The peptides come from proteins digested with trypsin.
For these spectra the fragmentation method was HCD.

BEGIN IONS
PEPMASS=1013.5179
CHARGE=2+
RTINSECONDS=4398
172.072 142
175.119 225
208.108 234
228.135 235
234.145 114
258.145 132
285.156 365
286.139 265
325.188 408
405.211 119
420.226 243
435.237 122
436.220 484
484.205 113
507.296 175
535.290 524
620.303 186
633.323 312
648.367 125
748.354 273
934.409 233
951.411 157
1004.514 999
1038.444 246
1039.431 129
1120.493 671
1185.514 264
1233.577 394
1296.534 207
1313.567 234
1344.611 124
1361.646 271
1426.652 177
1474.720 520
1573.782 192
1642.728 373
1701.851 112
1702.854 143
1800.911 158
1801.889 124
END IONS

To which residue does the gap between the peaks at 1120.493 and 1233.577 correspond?
The interval measures 113.084 and matches leucine or isoleucine (L/I), residue mass 113.084.

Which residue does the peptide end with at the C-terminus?
R = arginine.

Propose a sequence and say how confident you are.
QPVQVLQIWADDVETER - almost certain

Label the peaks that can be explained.
175.12 y1
208.11 b2-H2O
228.14 internal-VQ
325.19 b3
405.21 y3
435.24 b4-H2O
436.22 b4-NH3
535.29 b5-NH3
633.32 y5
648.37 b6-NH3
748.35 y6
934.41 y8
1004.51 parent-H2O 2+
1120.49 y9
1233.58 y10
1344.61 y11-NH3
1361.65 y11
1474.72 y12
1573.78 y13
1701.85 y14
1702.85 y14 iso1
1800.91 y15
Looks chimeric with: NGLVSEIQFSSEDAEWSK (2+, m/z 1013.47): b2 172.07, y2 234.15, b3 285.16, y3 420.23, y5 620.30, y8 951.41, y9 1038.44, y10 1185.51, y11 1313.57, y12 1426.65, y14 1642.73